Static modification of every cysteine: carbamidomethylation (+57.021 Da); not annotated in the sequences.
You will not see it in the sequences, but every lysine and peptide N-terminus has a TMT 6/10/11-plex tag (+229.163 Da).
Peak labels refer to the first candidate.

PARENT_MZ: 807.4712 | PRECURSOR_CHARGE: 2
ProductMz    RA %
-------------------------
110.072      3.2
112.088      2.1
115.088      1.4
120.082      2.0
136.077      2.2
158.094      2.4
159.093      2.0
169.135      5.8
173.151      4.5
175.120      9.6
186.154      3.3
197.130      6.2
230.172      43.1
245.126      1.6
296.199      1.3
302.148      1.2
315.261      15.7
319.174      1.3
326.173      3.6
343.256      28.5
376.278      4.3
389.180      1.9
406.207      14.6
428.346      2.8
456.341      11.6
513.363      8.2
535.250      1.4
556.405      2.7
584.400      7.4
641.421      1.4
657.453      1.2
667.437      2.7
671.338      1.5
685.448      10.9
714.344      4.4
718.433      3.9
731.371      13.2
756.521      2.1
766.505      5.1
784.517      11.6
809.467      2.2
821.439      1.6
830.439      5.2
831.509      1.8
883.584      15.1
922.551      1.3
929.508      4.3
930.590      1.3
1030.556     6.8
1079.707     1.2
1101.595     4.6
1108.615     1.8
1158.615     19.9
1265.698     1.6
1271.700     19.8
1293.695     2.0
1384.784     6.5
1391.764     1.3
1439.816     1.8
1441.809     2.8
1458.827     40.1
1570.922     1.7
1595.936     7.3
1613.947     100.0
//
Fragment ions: 175.120 -> y1 +R | 319.174 -> y3 +GS | 406.207 -> y4 +S | 535.250 -> y5 +E | 731.371 -> y7 +PV | 830.439 -> y8 +V | 929.508 -> y9 +V | 1030.556 -> y10 +T | 1101.595 -> y11 +A | 1158.615 -> y12 +G | 1271.700 -> y13 +L | 343.256 -> b1 +L | 456.341 -> b2 +L | 513.363 -> b3 +G | 584.400 -> b4 +A | 685.448 -> b5 +T | 784.517 -> b6 +V | 883.584 -> b7 +V | 1079.707 -> b9 +PV | 158.094 -> y1-17 | 245.126 -> y2-17 | 302.148 -> y3-17 | 389.180 -> y4-17 | 714.344 -> y7-17 | 667.437 -> b5-18 | 766.505 -> b6-18 | 315.261 -> a1 | 428.346 -> a2 | 556.405 -> a4 | 657.453 -> a5 | 756.521 -> a6 | 1613.947 -> parent | 169.135 -> int. VP-28 | 197.130 -> int. VP | 296.199 -> int. VVP | 326.173 -> int. PVE | 112.088 -> imm(R-17) | 230.172 -> whole tag
Leading candidate: LLGATVVPVESGSR - 99%
Modifications: only the fixed ones; Theoretical neutral mass: 1612.9351 Da; Error: -4.5 ppm; Explained intensity: 79%; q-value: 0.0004; Observed mass: 1612.928 Da

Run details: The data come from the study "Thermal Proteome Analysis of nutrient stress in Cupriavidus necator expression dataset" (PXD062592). The sample was taken from Cupriavidus necator H16. Sample details: strain: H16; material: cells. The protein sample was treated with trypsin for digestion. Recorded on Q Exactive. These are deconvoluted peaks, so an ion of higher charge, the precursor included, can appear at its 1+ m/z.